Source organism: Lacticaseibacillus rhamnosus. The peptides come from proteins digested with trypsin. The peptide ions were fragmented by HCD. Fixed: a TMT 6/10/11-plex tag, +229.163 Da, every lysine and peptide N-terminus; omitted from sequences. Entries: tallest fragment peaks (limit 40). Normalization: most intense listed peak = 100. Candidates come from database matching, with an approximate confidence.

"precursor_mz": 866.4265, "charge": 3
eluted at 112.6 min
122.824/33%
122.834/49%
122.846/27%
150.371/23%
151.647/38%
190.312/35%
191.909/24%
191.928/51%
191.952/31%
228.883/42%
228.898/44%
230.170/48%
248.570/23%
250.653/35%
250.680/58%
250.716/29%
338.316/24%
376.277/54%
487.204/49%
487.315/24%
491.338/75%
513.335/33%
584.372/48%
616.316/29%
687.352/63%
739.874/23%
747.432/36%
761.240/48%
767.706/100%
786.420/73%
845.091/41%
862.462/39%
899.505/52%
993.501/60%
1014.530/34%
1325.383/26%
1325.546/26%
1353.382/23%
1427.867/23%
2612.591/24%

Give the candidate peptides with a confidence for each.
ADEAAVIDM(+15.99)NDTLMDYAHK [0.95]

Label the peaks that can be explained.
230.17: intact tag, 376.28: y1+, 513.34: y2+, 584.37: y3+, 616.32: b4+, 687.35: b5+, 747.43: y4+, 786.42: b6+, 845.09: prec-CH4SO+++, 862.46: y5+, 899.51: b7+, 993.50: y6+, 1014.53: b8+

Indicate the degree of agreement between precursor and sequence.
From the calculated m/z, 866.4258, an error of +0.8 ppm follows.

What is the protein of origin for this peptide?
Uncharacterized protein (CYJ91_01925, A0AAP8J2I2), residues 7 to 25; it is shared, with other genes numbering 2.

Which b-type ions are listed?
b4, b5, b6, b7 and b8.